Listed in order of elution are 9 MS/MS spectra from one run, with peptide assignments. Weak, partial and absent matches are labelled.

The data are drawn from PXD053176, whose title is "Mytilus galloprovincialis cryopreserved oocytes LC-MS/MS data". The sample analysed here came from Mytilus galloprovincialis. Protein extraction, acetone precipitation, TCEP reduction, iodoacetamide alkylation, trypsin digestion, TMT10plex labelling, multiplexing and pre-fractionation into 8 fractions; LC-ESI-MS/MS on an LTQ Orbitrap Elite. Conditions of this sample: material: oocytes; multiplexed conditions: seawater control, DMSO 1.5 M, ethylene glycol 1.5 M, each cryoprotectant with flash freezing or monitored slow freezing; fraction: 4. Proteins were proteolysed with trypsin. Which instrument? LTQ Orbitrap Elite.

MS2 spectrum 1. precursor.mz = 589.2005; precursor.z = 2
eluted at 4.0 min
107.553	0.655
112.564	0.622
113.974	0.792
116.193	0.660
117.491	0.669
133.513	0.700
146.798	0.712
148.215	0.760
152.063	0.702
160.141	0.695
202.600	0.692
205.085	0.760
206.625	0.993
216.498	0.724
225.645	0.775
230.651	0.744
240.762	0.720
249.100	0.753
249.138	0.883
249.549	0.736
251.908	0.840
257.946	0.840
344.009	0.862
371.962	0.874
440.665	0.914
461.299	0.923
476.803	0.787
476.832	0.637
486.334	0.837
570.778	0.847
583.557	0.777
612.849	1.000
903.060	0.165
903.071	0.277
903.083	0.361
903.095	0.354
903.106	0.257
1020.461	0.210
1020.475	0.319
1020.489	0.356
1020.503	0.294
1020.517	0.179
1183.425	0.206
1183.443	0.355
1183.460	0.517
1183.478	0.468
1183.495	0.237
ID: no confident match
Precursor neutral mass: 1176.386 Da

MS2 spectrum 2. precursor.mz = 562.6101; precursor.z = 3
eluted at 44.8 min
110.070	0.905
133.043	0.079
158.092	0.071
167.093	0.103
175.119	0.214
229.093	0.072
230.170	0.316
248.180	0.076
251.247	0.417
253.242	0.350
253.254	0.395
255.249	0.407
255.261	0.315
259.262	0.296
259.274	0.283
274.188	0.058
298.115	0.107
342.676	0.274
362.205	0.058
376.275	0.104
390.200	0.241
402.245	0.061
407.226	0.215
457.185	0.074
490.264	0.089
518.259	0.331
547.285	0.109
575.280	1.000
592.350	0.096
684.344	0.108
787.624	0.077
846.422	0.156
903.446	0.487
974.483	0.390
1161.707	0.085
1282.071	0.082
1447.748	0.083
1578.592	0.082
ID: (+229.16)-C(+57.02)QGHAGGNC(+57.02)IQVR - 0.99
Modified residues: a TMT 6/10/11-plex tag on the N-terminus, carbamidomethylation on C1 and carbamidomethylation on C9
Source protein: Blast:Neuromacin (mytimacin-1, G4U4K4)
Precursor neutral mass: 1684.808 Da
Peaks accounted for: 110.070 imm. H | 133.043 imm. C(cam) | 158.092 y1-NH3 | 175.119 y1 | 229.093 internal-GGN | 230.170 whole tag | 274.188 y2 | 362.205 a1 | 390.200 b1 | 402.245 y3 | 490.264 a2 | 518.259 b2 | 547.285 a3 | 575.280 b3 | 846.422 y7 | 903.446 y8 | 974.483 y9

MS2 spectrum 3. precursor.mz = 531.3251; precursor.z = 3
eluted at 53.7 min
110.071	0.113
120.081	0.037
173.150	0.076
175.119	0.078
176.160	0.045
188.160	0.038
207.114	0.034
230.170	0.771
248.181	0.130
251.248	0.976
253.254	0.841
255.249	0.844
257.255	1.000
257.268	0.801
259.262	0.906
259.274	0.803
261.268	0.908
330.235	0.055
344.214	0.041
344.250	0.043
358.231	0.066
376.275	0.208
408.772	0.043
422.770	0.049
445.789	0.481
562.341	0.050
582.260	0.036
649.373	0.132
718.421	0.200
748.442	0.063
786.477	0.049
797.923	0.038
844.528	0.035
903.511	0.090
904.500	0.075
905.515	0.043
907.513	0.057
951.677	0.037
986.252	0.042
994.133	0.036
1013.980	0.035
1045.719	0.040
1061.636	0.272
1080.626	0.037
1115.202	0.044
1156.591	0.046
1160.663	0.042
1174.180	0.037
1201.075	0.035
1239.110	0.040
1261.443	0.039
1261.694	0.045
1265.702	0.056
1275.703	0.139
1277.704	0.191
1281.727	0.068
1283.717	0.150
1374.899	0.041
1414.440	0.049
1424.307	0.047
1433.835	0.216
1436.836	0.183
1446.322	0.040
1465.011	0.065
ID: (+229.16)-QK(+229.16)EVSGEK(+229.16) - 0.70
Precursor neutral mass: 1590.953 Da
Peaks accounted for: 230.170 whole tag | 330.235 a1 | 358.231 b1 | 376.275 y1 | 422.770 b3++ | 562.341 y3 | 649.373 y4 | 748.442 y5 | 844.528 b3

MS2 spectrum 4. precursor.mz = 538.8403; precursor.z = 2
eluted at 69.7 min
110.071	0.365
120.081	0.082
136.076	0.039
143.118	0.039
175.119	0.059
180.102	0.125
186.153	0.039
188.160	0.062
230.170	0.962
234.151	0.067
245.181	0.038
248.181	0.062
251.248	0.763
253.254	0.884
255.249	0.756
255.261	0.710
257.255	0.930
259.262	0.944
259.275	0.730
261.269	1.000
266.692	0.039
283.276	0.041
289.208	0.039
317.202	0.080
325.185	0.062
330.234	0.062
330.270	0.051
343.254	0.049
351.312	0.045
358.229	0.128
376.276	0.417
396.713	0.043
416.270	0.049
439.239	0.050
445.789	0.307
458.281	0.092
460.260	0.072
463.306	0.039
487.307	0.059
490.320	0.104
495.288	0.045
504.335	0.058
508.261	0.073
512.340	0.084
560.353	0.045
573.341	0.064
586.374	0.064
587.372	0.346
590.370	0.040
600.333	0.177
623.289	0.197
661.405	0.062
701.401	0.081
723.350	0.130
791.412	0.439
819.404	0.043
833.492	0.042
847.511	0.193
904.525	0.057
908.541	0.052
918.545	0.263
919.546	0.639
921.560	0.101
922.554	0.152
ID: unknown
Precursor neutral mass: 1075.666 Da

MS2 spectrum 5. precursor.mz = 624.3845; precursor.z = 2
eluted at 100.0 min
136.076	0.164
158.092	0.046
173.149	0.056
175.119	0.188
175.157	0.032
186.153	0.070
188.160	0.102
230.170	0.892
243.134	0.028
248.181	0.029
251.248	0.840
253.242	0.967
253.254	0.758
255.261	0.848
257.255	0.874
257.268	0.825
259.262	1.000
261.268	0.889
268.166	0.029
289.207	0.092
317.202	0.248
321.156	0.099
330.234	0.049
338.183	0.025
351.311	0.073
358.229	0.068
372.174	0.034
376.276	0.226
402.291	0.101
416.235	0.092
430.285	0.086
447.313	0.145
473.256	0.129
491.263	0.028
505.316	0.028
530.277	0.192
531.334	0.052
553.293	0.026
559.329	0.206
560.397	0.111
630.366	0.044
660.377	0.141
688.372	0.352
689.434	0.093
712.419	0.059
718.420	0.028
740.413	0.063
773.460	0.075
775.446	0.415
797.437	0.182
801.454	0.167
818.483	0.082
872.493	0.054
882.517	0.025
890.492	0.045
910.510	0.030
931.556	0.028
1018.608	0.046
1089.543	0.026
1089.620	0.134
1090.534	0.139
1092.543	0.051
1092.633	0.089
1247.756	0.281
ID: (+229.16)-SIEELAK(+229.16) - 0.85
Modified residues: a TMT 6/10/11-plex tag on the N-terminus and a TMT 6/10/11-plex tag on K7
Precursor neutral mass: 1246.754 Da
Peaks accounted for: 230.170 whole tag | 289.207 a1 | 317.202 b1 | 376.276 y1 | 402.291 a2 | 430.285 b2 | 447.313 y2 | 531.334 a3 | 559.329 b3 | 560.397 y3 | 660.377 a4 | 688.372 b4 | 689.434 y4 | 773.460 a5 | 801.454 b5 | 818.483 y5 | 872.493 b6 | 1247.756 precursor
Likely interfering peptide: (+229.16)-QDGPLGLYR/2 at m/z 624.35, with 175.119 y1 | 338.183 y2 | 473.256 b2 | 530.277 b3 | 718.420 y6 | 740.413 b5 | 775.446 y7 | 797.437 b6

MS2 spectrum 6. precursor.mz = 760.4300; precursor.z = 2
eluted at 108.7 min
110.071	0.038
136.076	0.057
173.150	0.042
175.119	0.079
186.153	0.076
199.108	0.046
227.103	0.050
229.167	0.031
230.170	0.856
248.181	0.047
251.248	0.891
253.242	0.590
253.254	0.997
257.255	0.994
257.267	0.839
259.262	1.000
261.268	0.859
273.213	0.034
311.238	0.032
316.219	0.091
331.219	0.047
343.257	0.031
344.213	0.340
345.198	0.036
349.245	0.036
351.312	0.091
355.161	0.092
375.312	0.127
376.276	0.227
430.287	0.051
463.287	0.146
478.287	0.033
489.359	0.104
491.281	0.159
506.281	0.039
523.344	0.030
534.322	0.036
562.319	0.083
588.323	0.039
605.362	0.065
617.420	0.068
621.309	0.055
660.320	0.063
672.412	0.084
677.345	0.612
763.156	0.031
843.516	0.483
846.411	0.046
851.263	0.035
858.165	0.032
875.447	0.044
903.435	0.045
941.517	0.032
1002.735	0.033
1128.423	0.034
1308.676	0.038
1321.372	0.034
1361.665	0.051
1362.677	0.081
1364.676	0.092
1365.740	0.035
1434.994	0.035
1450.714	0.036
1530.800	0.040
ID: (+229.16)-NFADPEQLK(+229.16) - 0.90
Modified residues: a TMT 6/10/11-plex tag on the N-terminus and a TMT 6/10/11-plex tag on K9
Source protein: DnaJ homolog subfamily A member 2 (MGAL_10B049415, A0A8B6CJG7)
Precursor neutral mass: 1518.845 Da
Peaks accounted for: 230.170 whole tag | 316.219 a1 | 344.213 b1 | 355.161 internal-PEQ | 376.276 y1 | 463.287 a2 | 489.359 y2 | 491.281 b2 | 534.322 a3 | 562.319 b3 | 617.420 y3 | 660.320 b4-NH3 | 677.345 b4 | 843.516 y5 | 875.447 a6 | 903.435 b6 | 941.517 y6-NH3

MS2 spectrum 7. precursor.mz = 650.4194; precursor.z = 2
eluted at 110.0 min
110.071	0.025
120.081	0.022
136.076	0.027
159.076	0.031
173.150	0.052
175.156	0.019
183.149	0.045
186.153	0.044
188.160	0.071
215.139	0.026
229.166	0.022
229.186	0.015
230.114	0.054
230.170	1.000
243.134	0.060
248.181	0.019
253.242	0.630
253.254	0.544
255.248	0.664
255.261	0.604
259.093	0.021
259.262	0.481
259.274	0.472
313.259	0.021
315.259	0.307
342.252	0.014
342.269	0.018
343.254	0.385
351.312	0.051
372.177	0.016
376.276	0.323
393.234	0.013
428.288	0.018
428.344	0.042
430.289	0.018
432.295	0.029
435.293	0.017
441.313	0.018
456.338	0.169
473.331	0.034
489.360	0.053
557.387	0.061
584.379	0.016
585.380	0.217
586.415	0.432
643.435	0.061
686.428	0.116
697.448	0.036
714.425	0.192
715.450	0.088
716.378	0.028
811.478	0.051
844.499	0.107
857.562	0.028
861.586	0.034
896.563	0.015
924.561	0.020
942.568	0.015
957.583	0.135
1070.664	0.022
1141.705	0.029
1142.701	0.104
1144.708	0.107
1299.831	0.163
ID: (+229.16)-IIEEPIK(+229.16) - 0.90
Modified residues: a TMT 6/10/11-plex tag on the N-terminus and a TMT 6/10/11-plex tag on K7
Source protein: Uncharacterized protein (MGAL_10B013485, A0A8B6CLT7)
Precursor neutral mass: 1298.824 Da
Peaks accounted for: 230.170 whole tag | 315.259 a1 | 343.254 b1 | 372.177 internal-IEE | 376.276 y1 | 428.344 a2 | 456.338 b2 | 489.360 y2 | 557.387 a3 | 585.380 b3 | 586.415 y3 | 686.428 a4 | 697.448 y4-H2O | 714.425 b4 | 715.450 y4 | 811.478 b5 | 844.499 y5 | 896.563 a6 | 924.561 b6 | 957.583 y6 | 1299.831 precursor

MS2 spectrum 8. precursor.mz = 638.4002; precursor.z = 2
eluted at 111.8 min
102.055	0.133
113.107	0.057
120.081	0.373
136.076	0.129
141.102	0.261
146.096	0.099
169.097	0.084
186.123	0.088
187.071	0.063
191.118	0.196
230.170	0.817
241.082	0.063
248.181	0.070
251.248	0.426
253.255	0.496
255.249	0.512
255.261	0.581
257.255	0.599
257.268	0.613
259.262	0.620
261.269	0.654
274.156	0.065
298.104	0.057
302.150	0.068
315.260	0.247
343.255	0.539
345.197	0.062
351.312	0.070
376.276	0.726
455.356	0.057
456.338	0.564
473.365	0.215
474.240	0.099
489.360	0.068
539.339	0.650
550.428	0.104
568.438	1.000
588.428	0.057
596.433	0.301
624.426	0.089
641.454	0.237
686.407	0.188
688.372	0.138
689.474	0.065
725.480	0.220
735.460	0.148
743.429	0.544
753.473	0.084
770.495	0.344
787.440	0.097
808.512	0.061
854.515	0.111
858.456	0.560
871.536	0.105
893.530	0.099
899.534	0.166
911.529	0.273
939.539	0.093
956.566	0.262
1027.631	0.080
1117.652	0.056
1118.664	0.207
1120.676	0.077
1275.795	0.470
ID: (+229.16)-DELTVLK(+229.16) - 0.80
Precursor neutral mass: 1274.786 Da
Peaks accounted for: 102.055 imm. E | 230.170 whole tag | 345.197 b1 | 376.276 y1 | 474.240 b2 | 489.360 y2 | 588.428 y3 | 688.372 b4 | 689.474 y4 | 787.440 b5 | 1275.795 precursor

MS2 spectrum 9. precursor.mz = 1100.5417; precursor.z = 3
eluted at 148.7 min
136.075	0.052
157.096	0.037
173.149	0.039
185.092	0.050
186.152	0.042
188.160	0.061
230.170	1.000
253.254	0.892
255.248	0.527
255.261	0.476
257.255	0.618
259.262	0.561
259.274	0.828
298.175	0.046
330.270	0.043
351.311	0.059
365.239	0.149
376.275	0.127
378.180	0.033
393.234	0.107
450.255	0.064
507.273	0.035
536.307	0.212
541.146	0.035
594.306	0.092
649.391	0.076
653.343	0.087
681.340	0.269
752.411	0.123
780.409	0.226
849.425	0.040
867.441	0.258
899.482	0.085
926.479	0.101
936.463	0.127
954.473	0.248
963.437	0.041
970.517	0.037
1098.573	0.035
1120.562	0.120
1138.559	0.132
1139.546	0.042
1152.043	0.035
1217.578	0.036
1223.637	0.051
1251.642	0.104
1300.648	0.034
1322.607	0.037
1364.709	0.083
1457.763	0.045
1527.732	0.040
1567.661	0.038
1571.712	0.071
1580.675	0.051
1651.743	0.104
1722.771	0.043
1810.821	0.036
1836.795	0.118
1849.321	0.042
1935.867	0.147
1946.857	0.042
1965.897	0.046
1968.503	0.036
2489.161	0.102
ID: unassigned
Precursor neutral mass: 3298.603 Da